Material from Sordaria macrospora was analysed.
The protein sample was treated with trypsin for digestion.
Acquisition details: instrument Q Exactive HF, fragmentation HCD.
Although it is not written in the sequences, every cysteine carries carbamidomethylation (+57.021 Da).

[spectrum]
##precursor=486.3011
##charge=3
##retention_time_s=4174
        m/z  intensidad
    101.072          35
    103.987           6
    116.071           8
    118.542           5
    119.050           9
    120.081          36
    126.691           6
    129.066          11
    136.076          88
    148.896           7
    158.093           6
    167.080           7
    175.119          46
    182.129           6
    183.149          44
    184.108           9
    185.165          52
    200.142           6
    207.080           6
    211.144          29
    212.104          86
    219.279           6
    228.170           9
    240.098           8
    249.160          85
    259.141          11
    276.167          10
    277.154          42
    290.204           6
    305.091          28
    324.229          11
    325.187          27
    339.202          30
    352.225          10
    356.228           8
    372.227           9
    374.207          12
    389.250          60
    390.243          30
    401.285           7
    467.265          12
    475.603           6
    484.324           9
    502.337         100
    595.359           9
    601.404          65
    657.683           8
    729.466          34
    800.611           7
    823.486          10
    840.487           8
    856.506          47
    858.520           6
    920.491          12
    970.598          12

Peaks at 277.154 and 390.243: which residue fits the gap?
The difference is 113.089, which corresponds to leucine or isoleucine (L/I), residue mass 113.084.

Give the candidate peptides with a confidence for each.
  YILPLQQVILTR - 99%

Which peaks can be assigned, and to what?
- imm. Q, 101.072
- imm. Y, 136.076
- y_1-NH3, 158.093
- y_1, 175.119
- int. LP-CO, 183.149
- int. LP, 211.144
- a_2, 249.160
- b_2-H2O, 259.141
- y_2, 276.167
- b_2, 277.154
- int. ILP, 324.229
- int. PLQ, 339.202
- y_6-H2O²⁺, 356.228
- b_3-H2O, 372.227
- y_3, 389.250
- b_3, 390.243
- int. PLQQ, 467.265
- y_4-H2O, 484.324
- y_4, 502.337
- y_5, 601.404
- y_6, 729.466
- y_7-NH3, 840.487
- b_7, 856.506
- y_8, 970.598

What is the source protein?
Eukaryotic translation initiation factor 3 subunit A (TIF32, A0A8S8ZVP5), residues 463 to 474.

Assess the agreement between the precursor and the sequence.
The theoretical m/z is 486.3011, which gives an error of +0.1 ppm.